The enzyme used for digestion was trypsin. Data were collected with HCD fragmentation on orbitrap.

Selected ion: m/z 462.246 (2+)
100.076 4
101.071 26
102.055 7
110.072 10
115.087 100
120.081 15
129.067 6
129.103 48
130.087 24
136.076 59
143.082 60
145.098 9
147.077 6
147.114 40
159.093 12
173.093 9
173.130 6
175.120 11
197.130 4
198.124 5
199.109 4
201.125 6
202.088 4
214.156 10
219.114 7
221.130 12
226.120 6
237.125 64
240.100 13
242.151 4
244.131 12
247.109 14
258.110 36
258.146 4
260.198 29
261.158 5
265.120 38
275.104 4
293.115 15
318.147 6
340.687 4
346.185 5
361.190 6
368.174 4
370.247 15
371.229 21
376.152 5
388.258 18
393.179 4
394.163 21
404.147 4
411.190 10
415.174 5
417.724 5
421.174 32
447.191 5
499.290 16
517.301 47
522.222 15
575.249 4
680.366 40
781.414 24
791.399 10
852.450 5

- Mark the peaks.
  115.09 is a2; 237.13 is internal-TY-CO; 143.08 is b2; 136.08 is Imm-Y; 129.10 is y1-H2O; 517.30 is y4; 147.11 is y1; 680.37 is y5; 265.12 is internal-TY; 258.11 is internal-EQ; 421.17 is internal-YEQ; 260.20 is y2; 101.07 is Imm-Q; 781.41 is y6; 130.09 is y1-NH3; 371.23 is y3-NH3; 394.16 is internal-TYE; 388.26 is y3; 499.29 is y4-H2O; 293.12 is internal-YE; 522.22 is internal-TYEQ; 370.25 is y3-H2O; 247.11 is internal-TY-H2O; 240.10 is internal-EQ-H2O; 244.13 is b3; 214.16 is internal-QI-CO; 145.10 is internal-AT-CO; 173.09 is internal-AT; 102.06 is Imm-E; 226.12 is b3-H2O; 417.72 is y7-H2O 2+; 852.45 is y7; 376.15 is internal-TYE-H2O; 242.15 is internal-QI; 275.10 is internal-YE-H2O; 340.69 is y5 2+

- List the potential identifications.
  AATYEQIK (confidence 99%)